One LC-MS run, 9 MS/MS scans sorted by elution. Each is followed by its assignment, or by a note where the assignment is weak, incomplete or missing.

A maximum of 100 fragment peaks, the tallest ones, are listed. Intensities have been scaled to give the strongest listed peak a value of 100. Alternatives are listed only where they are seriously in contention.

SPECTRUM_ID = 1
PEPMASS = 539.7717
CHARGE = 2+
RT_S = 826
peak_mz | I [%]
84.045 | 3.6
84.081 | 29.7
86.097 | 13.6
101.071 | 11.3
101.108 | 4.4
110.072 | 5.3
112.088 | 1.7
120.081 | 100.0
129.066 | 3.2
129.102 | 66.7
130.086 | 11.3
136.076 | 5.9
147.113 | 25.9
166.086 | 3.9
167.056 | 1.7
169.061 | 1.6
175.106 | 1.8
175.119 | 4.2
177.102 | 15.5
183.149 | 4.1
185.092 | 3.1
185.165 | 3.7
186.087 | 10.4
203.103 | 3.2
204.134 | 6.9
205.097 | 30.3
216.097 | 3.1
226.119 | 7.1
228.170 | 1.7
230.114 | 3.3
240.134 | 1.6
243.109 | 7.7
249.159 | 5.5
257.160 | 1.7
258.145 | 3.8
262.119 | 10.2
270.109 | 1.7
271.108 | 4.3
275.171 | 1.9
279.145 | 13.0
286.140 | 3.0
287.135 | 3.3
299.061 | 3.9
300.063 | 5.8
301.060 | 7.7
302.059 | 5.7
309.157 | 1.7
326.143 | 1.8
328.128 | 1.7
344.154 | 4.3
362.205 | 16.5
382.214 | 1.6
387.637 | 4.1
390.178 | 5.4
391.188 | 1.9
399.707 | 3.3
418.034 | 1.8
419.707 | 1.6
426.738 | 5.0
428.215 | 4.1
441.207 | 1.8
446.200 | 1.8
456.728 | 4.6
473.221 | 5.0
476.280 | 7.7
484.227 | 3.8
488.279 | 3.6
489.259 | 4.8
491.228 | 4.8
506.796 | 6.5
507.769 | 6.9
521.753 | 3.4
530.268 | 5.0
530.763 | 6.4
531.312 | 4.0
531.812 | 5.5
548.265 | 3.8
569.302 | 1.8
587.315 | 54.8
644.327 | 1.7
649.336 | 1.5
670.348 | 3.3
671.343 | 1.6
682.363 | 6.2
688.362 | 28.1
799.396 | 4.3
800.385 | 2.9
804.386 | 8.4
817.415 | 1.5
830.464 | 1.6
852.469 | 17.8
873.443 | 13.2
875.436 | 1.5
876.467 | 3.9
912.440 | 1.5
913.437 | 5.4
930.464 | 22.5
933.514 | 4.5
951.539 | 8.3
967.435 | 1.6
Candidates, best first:
- FGGQTPQSQK at M+1 [confident]
Matched peaks:
147.11 y1
275.17 y2
362.21 y3
587.32 y5
688.36 y6
873.44 y8
930.46 y9
205.10 b2
262.12 b3
390.18 b4
491.23 b5
129.10 y1-18
130.09 y1-17
257.16 y2-18
258.15 y2-17
569.30 y5-18
670.35 y6-18
799.40 y7-17
399.71 y7-18(2+)
913.44 y9-17
456.73 y9-18(2+)
177.10 a2
530.27 prec-18(2+)
186.09 int(GQ)
216.10 int(QS)
226.12 int(PQ)
230.11 int(QT)
243.11 int(GGQ)
287.14 int(GQT)
344.15 int(QSQ)
441.21 int(PQSQ)
84.05 imm(Q-17)
84.08 imm(K-17)
101.07 imm(Q)
101.11 imm(K)
120.08 imm(F)

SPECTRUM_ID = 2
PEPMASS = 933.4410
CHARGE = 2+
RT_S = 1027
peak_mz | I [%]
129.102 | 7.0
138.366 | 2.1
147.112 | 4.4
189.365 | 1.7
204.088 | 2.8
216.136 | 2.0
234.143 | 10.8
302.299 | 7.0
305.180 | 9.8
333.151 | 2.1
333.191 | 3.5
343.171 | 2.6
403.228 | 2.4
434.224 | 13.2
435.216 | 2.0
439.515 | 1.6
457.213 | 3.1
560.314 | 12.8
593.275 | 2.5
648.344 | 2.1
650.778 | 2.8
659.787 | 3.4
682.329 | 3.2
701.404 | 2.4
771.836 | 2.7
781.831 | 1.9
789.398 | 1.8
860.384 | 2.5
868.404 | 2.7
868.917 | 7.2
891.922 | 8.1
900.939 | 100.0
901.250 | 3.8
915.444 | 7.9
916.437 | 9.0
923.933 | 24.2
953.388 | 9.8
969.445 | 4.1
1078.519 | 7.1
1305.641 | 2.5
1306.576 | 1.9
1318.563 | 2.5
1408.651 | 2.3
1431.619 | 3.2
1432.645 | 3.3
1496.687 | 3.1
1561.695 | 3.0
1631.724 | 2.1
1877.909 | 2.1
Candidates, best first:
- EGRNPQTGETM[Oxidation]TIEASK at M+1 [confident]
Matched peaks:
147.11 y1
234.14 y2
305.18 y3
434.22 y4
648.34 y6
1408.65 y13
868.40 y16(2+)
343.17 b3
457.21 b4
682.33 b6
969.45 b9
1318.56 b12
659.79 b12(2+)
1631.72 b15
129.10 y1-18
216.14 y2-18
650.78 b12-18(2+)
1496.69 b14-64
771.84 b14-18(2+)
900.94 prec-64(2+)
923.93 prec-18(2+)

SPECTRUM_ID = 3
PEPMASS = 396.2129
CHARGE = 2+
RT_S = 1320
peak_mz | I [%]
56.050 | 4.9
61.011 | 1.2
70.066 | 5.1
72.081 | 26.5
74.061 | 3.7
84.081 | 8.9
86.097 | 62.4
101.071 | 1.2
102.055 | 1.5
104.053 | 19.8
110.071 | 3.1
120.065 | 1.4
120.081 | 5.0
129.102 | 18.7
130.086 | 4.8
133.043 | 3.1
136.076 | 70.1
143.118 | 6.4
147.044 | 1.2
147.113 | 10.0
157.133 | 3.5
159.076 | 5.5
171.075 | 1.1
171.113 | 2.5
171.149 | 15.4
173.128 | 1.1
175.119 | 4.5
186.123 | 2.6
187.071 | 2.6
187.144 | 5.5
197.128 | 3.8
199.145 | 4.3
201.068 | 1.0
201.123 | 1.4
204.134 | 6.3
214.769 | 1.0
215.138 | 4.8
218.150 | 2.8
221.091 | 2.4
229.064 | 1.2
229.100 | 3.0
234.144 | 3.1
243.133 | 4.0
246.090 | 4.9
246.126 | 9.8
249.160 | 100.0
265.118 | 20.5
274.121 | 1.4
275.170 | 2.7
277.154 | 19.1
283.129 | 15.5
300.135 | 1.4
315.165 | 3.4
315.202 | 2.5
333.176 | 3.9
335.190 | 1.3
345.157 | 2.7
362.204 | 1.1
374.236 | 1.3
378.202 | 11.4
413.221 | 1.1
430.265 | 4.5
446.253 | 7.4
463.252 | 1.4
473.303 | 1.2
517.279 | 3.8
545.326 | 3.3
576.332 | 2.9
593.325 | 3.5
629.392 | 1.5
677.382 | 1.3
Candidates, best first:
- MNVIEGK at M+1 [likely]
Matched peaks:
147.11 y1
204.13 y2
333.18 y3
545.33 y5
246.09 b2
345.16 b3
129.10 y1-18
130.09 y1-17
186.12 y2-18
315.17 y3-18
229.06 b2-17
72.08 imm(V)
84.08 imm(K-17)
86.10 imm(L/I)
102.06 imm(E)
104.05 imm(M)

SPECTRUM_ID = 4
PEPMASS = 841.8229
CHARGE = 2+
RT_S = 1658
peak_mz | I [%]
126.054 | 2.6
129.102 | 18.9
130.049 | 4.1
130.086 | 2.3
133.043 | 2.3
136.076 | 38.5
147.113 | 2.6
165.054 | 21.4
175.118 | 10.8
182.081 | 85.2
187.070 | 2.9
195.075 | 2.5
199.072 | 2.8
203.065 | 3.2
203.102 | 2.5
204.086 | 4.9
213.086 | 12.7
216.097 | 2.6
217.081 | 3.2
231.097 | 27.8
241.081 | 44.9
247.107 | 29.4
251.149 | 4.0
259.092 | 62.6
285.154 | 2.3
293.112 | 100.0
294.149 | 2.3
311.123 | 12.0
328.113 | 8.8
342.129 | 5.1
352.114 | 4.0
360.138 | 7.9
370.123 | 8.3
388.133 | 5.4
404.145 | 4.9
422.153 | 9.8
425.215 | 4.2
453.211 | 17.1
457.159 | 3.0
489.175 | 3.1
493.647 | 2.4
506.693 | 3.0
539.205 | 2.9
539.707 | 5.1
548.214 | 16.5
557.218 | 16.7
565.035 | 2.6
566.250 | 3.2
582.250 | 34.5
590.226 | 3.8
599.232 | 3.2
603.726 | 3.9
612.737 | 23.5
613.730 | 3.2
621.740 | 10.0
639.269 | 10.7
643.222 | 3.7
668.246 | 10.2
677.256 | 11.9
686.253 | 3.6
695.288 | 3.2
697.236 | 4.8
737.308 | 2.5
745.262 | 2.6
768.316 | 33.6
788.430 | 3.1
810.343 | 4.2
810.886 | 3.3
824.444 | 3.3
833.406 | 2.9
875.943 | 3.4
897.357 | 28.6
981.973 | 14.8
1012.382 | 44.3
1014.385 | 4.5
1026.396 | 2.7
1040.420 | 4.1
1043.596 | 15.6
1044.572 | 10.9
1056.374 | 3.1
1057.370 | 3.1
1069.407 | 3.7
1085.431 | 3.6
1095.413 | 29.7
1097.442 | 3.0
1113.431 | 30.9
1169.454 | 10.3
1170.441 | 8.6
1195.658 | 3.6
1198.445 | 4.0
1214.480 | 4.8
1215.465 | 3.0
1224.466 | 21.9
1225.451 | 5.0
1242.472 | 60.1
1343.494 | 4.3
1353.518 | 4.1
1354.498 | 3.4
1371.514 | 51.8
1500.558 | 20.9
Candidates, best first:
- SDIHEGEEDTEEEY at M+1 [confident]
Matched peaks:
182.08 y1
311.12 y2
203.07 b2
453.21 b4
582.25 b5
639.27 b6
768.32 b7
897.36 b8
1012.38 b9
506.69 b9(2+)
1113.43 b10
557.22 b10(2+)
1242.47 b11
621.74 b11(2+)
1371.51 b12
1500.56 b13
293.11 y2-18
422.15 y3-18
1095.41 b10-18
548.21 b10-18(2+)
1224.47 b11-18
612.74 b11-18(2+)
677.26 b12-18(2+)
425.22 a4
1085.43 a10
1214.48 a11
187.07 int(EG)
199.07 int(DT-18)
203.10 int(TE-28)
213.09 int(TE-18)
217.08 int(DT)
231.10 int(TE)
241.08 int(EE-18)
251.15 int(IH)
259.09 int(EE)
342.13 int(TEE-18)
360.14 int(TEE)
370.12 int(EEE-18)
388.13 int(EEE)
136.08 imm(Y)

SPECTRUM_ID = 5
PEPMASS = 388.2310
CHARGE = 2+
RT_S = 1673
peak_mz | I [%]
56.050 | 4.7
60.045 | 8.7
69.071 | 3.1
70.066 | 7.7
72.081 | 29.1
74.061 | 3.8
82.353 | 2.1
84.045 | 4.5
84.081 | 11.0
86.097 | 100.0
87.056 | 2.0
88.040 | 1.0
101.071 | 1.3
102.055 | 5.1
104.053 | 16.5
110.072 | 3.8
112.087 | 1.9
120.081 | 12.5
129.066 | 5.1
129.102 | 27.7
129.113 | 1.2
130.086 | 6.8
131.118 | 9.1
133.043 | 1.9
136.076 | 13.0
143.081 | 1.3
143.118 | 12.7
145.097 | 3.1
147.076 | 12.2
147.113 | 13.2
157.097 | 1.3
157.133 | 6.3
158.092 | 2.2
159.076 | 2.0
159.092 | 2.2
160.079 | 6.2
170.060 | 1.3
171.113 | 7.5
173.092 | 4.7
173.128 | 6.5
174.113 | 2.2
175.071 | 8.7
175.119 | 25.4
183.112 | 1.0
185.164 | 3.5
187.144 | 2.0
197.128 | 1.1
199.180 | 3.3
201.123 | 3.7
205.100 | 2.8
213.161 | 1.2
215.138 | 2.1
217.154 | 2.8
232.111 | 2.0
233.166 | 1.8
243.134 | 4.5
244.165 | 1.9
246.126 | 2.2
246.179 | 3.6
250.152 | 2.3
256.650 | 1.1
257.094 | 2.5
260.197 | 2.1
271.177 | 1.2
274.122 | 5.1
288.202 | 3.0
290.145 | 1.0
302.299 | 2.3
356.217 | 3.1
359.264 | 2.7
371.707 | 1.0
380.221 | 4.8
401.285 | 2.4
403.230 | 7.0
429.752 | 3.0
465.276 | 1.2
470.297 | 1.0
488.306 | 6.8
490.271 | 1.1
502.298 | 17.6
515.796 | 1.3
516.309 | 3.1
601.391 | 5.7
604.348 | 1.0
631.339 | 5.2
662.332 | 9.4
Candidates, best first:
- SSIELVK [likely]
Matched peaks:
147.11 y1
246.18 y2
359.26 y3
488.31 y4
601.39 y5
175.07 b2
129.10 y1-18
130.09 y1-17
470.30 y4-18
60.05 a1
147.08 a2
356.22 int(IEL)
72.08 imm(V)
84.05 imm(E-18)
84.08 imm(K-17)
86.10 imm(L/I)
102.06 imm(E)

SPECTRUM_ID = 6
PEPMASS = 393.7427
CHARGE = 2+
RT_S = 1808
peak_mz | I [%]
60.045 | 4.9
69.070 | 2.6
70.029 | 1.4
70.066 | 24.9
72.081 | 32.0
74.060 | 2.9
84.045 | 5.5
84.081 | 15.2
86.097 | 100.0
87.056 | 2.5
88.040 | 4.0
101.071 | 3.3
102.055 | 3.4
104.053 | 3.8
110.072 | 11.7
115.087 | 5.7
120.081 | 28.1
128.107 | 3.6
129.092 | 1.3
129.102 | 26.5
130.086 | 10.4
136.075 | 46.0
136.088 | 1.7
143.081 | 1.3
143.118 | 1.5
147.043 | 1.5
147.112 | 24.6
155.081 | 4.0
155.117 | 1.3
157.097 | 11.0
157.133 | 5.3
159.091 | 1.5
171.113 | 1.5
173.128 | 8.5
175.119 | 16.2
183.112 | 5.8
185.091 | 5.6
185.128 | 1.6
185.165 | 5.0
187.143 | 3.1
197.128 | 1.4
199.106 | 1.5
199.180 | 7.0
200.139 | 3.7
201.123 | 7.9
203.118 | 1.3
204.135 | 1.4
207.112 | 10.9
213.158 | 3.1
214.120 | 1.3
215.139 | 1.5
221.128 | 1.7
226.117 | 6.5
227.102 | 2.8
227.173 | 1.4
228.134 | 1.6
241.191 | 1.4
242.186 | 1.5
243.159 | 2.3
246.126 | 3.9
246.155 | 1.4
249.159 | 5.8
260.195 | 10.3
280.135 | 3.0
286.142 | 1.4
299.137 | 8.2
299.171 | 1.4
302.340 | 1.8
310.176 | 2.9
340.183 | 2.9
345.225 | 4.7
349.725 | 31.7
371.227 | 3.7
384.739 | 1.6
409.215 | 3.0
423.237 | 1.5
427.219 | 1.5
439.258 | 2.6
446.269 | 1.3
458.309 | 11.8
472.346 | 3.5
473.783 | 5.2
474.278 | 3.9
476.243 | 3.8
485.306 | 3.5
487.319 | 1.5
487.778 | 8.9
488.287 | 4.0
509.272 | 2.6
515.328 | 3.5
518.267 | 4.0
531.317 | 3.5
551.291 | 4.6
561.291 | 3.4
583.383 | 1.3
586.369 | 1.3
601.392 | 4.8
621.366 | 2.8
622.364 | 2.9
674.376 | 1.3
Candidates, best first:
- SPELVIK at M+1 [confident]
Matched peaks:
147.11 y1
260.20 y2
472.35 y4
601.39 y5
349.73 y6(2+)
185.09 b2
427.22 b4
129.10 y1-18
130.09 y1-17
242.19 y2-18
583.38 y5-18
621.37 b6-18
60.05 a1
157.10 a2
286.14 a3
185.17 int(LV-28)
199.11 int(PE-28)
213.16 int(LV)
227.10 int(PE)
340.18 int(PEL)
70.07 imm(P)
72.08 imm(V)
84.05 imm(E-18)
84.08 imm(K-17)
86.10 imm(L/I)
102.06 imm(E)
622.36 b6-18+i

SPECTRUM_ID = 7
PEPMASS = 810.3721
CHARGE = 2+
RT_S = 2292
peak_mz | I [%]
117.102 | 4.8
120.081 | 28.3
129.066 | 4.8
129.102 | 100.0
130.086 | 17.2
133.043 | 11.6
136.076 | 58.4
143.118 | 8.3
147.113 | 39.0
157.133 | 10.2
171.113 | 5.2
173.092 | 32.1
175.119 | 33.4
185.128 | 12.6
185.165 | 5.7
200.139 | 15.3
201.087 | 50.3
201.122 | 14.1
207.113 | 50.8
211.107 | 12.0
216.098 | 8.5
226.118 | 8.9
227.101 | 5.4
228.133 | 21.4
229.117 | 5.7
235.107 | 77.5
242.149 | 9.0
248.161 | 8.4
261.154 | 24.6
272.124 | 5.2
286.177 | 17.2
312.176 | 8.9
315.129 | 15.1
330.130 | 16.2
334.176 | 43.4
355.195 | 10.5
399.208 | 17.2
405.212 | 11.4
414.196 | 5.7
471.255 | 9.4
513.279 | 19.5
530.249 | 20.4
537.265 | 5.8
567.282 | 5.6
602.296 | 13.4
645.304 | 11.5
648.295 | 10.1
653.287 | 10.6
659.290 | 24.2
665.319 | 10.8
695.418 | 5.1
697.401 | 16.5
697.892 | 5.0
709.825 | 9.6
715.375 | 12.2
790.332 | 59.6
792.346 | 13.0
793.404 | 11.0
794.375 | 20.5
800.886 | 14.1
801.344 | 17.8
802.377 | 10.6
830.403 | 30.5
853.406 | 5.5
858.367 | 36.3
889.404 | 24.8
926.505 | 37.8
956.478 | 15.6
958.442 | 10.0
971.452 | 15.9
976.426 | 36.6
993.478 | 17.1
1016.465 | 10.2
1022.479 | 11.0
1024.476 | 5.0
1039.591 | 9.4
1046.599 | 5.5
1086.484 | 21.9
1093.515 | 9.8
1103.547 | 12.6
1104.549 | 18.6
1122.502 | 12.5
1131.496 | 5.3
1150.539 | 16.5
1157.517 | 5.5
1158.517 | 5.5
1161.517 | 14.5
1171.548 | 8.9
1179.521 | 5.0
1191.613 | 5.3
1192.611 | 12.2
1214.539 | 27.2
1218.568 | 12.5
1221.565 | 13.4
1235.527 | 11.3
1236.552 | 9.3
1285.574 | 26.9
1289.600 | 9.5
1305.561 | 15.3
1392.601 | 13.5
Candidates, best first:
- AEEADFYKQFENK at M+1 [confident]
Matched peaks:
147.11 y1
261.15 y2
537.27 y4
665.32 y5
793.40 y6
956.48 y7
1103.55 y8
1218.57 y9
1289.60 y10
645.30 y10(2+)
709.83 y11(2+)
201.09 b2
330.13 b3
129.10 y1-18
130.09 y1-17
648.30 y5-17
173.09 a2
801.34 prec-17(2+)
120.08 imm(F)
136.08 imm(Y)
1104.55 y8+i

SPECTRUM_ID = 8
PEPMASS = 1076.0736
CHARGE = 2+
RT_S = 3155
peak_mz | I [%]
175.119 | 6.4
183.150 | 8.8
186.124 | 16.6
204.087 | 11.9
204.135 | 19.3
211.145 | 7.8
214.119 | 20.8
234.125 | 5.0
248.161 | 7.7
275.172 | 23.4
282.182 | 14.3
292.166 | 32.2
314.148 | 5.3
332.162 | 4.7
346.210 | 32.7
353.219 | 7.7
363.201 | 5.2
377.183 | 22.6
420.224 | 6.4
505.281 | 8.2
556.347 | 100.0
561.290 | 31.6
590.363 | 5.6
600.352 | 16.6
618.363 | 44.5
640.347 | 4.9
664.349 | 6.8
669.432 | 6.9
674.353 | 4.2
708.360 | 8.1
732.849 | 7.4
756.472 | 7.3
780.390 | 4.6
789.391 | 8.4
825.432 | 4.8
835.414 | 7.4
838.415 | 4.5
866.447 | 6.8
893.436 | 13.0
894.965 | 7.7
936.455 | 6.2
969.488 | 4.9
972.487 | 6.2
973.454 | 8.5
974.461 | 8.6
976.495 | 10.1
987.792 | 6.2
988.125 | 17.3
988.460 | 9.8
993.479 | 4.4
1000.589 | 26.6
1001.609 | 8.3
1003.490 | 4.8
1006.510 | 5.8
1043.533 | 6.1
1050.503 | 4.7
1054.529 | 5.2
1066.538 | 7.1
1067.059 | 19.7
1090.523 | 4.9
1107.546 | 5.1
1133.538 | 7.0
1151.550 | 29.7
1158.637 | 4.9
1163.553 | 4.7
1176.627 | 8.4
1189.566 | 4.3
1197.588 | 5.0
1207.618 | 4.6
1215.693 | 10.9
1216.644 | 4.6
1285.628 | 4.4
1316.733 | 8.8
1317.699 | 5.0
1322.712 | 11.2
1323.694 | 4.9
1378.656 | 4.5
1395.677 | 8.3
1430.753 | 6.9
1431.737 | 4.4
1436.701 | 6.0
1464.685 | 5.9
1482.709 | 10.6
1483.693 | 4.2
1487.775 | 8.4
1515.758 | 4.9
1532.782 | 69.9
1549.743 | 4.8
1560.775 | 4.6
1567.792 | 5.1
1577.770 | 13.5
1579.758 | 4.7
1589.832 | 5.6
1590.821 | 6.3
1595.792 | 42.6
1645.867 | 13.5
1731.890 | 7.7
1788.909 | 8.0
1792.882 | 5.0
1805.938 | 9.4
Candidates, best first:
- NVYKLPC[Carbamidomethyl]VVAINAFPTDTK at M+1 [confident]
Matched peaks:
248.16 y2
561.29 y5
708.36 y6
893.44 y8
1176.63 y11
1532.78 y14
1645.87 y15
214.12 b2
377.18 b3
505.28 b4
618.36 b5
1515.76 y14-17
600.35 b5-18
186.12 a2
590.36 a5
1067.06 prec-17(2+)
640.35 int(PC[Carbamidomethyl]VVAI)

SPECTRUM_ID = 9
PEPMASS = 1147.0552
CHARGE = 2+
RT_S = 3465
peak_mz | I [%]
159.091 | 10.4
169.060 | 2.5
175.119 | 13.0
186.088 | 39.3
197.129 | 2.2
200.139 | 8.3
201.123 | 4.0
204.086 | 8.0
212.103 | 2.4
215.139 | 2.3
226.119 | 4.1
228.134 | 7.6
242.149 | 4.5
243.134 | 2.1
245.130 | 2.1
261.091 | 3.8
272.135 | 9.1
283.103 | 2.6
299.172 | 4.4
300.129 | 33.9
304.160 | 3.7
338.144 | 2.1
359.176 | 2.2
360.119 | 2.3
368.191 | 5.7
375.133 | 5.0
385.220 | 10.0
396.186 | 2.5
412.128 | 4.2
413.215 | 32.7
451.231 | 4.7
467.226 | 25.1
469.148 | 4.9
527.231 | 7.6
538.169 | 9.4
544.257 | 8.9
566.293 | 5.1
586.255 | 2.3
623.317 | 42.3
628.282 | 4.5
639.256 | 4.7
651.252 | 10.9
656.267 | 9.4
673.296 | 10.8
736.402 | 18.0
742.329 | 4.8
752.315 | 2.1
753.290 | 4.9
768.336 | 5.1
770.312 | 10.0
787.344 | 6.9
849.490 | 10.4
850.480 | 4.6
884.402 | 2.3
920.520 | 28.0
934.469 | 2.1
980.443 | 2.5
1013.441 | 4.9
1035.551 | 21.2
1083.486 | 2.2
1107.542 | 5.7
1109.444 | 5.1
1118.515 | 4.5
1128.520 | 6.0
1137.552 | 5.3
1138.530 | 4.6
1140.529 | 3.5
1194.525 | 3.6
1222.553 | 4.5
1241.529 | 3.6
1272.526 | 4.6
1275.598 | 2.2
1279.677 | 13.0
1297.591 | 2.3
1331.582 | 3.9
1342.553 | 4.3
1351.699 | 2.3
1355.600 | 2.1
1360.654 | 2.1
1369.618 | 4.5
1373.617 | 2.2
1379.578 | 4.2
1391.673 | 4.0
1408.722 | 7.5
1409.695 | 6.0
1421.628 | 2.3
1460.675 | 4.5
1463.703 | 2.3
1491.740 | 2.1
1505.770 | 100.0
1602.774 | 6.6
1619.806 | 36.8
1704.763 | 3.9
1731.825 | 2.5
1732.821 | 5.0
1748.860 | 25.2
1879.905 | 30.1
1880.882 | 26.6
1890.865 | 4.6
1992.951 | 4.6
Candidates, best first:
- NANIMENPEMLDALIGVYER at M+1 [confident]
Matched peaks:
175.12 y1
304.16 y2
467.23 y3
566.29 y4
623.32 y5
736.40 y6
849.49 y7
920.52 y8
1035.55 y9
1279.68 y11
1408.72 y12
1505.77 y13
1619.81 y14
1748.86 y15
1879.91 y16
186.09 b2
300.13 b3
413.22 b4
544.26 b5
673.30 b6
787.34 b7
884.40 b8
1013.44 b9
1391.67 y12-17
1602.77 y14-17
1731.83 y15-17
169.06 b2-17
283.10 b3-17
396.19 b4-17
527.23 b5-17
656.27 b6-17
770.31 b7-17
272.14 a3
385.22 a4
1137.55 prec-18(2+)
200.14 int(NI-28)
212.10 int(NP)
228.13 int(NI)
245.13 int(IM)
261.09 int(ME)
299.17 int(ANI)
359.18 int(NIM)
375.13 int(MEN)
586.26 int(PEMLD)
1732.82 y15-17+i

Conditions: The proteins underwent trypsin digestion.